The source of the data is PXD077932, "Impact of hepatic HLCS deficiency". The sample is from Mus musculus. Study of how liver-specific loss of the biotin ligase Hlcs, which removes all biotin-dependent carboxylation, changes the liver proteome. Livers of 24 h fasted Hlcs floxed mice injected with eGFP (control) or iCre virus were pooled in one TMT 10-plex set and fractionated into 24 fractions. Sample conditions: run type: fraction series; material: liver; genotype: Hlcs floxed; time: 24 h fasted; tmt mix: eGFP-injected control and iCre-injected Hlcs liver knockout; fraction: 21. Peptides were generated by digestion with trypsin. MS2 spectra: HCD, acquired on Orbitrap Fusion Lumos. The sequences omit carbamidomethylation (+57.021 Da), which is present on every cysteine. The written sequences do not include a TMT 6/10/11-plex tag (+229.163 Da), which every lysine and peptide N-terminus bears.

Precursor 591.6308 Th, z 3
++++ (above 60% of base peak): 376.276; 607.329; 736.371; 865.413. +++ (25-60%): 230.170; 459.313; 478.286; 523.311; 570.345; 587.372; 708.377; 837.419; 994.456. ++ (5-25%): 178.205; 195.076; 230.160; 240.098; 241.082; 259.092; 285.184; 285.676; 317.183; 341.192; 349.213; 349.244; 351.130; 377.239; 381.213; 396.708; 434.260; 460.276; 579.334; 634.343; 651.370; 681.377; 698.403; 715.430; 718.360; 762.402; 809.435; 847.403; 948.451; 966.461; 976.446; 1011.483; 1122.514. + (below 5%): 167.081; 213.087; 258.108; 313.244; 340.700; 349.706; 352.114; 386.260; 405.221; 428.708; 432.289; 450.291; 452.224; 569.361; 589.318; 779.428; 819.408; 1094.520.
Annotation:
376.276,y1
523.311,y2
651.370,y3
779.428,y4
377.239,b1
478.286,b2
607.329,b3
736.371,b4
865.413,b5
994.456,b6
1122.514,b7
459.313,y2-CH4SO
587.372,y3-CH4SO
634.343,y3-NH3
715.430,y4-CH4SO
762.402,y4-NH3
460.276,b2-H2O
589.318,b3-H2O
718.360,b4-H2O
847.403,b5-H2O
976.446,b6-H2O
349.244,a1
450.291,a2
579.334,a3
708.377,a4
837.419,a5
966.461,a6
1094.520,a7
240.098,internal EQ-H2O
241.082,internal EE-H2O
258.108,internal EQ
259.092,internal EE
230.170,intact tag
Interpretation: FTEEEEQQM(ox)K
How sure: very strong
Lower-ranked matches: none
Molecular formula: C70[13C]8H123N15[15N]2O27S
Precursor error: +0.1 ppm
Measured neutral mass: 1771.871 Da